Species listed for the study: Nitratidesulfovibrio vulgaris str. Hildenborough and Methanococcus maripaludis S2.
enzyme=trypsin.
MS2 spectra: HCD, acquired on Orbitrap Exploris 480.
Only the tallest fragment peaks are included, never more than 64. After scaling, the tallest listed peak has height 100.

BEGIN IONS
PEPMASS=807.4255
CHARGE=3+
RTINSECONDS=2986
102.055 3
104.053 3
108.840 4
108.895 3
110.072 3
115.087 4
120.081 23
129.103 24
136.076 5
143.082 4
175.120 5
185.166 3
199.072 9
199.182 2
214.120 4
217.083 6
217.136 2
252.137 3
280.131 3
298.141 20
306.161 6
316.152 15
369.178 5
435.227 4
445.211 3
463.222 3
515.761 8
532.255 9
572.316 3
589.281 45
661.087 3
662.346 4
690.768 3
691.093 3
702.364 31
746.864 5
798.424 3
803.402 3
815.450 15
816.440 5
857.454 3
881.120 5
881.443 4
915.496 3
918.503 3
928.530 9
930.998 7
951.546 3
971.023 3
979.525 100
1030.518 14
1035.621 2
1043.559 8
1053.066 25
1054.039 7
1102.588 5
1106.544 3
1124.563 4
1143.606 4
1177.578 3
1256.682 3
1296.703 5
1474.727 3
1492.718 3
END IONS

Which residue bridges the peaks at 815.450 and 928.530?
The spacing comes out at 113.080. That corresponds to leucine or isoleucine (L/I), residue mass 113.084.

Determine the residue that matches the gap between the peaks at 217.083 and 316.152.
Gap: 99.069 | Match: valine (V) | Residue mass: 99.068

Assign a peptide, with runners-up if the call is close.
ESVFPFNRFPGVDILLGPEMR
Confidence in the match: 99%

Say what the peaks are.
979.53,y17(2+)
589.28,y5
702.36,y6
1053.07,y18(2+)
120.08,imm F
298.14,b3-H2O
815.45,y7
316.15,b3
199.07,b2-H2O
532.26,y4
928.53,y8
1043.56,y9
931.00,y16(2+)
217.08,b2
306.16,y2
1102.59,y19(2+)
1296.70,y12
175.12,y1
369.18,int(PGVD)
746.86,b13(2+)
1124.56,b9
435.23,a4
662.35,int(PFNRF)
102.06,a1
1106.54,b9-H2O
857.45,y15(2+)
803.40,b14(2+)
1492.72,b13
463.22,b4
971.02,y17-NH3(2+)
445.21,b4-H2O
104.05,imm M
798.42,y7-NH3
1474.73,b13-H2O

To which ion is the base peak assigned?
The ion y17(2+) gives the peak at m/z 979.525; it corresponds to the last 17 residues (PFNRFPGVDILLGPEMR), charge 2+.